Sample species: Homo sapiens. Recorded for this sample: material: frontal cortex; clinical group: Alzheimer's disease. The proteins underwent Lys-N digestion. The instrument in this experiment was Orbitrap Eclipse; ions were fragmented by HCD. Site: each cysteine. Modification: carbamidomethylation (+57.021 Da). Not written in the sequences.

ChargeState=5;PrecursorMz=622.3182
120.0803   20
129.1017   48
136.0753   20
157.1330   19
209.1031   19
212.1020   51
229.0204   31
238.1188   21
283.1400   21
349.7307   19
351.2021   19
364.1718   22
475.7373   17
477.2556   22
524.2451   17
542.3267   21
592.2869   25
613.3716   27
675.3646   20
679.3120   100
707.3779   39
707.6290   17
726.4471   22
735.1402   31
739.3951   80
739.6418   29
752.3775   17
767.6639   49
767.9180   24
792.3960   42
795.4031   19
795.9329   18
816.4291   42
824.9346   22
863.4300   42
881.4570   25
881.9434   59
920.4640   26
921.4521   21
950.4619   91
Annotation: y3 = 364.1718 | y4 = 477.2556 | y5 = 592.2869 | y6 = 679.3120 | y7 = 792.3960 | y8 = 863.4300 | y9 = 950.4619 | y9++ = 475.7373 | b2++ = 129.1017 | b5 = 542.3267 | b6 = 613.3716 | b7 = 726.4471 | b16++ = 816.4291 | b17++ = 881.9434 | y2-H2O = 209.1031 | b18-H2O++ = 921.4521 | int. PN = 212.1020 | int. PNA = 283.1400
Call: KKVADALTN[-17.0265]AVAHVDDMPNALSALSDLHAH (prob. 30%) / none of these (prob. 70%)
Observed mass: 3106.555 Da